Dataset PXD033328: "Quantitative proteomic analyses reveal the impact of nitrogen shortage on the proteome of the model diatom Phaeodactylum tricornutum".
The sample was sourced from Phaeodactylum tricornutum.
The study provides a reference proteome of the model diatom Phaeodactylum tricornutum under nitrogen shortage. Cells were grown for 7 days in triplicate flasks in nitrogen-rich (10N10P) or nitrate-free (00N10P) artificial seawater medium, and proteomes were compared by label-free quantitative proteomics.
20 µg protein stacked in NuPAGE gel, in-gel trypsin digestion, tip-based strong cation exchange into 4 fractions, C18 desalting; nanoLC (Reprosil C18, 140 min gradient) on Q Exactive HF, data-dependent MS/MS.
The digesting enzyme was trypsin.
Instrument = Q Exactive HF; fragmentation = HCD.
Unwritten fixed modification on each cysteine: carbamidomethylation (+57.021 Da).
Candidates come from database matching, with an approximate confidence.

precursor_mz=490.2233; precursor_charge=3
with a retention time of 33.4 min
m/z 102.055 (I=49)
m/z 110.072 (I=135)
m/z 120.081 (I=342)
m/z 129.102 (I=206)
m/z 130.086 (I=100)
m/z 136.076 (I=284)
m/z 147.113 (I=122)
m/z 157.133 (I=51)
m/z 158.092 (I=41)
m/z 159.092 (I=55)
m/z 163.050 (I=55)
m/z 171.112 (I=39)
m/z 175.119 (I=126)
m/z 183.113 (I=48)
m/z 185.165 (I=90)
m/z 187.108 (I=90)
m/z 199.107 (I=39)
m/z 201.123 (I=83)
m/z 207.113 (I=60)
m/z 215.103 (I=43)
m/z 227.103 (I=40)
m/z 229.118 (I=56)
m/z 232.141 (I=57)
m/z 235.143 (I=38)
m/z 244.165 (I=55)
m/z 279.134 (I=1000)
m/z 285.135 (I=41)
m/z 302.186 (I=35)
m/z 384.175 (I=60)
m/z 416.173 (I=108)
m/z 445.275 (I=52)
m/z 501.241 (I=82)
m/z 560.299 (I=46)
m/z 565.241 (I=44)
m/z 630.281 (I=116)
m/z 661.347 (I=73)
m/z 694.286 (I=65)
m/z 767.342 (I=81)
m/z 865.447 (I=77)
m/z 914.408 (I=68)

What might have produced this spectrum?
IDVYFHEGM[Oxidation]EGR, 0.99

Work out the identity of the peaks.
120.081 Imm-F; 136.076 Imm-Y; 110.072 Imm-H; 175.119 y1+; 630.281 y6-CH4SO+; 416.173 y7++; 201.123 a2+; 501.241 y5-CH4SO+; 767.342 y7-CH4SO+; 914.408 y8-CH4SO+; 694.286 y6+; 384.175 y7-CH4SO++; 232.141 y2+; 229.118 b2+; 102.055 Imm-E; 565.241 y5+; 158.092 y1-NH3+

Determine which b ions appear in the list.
b2.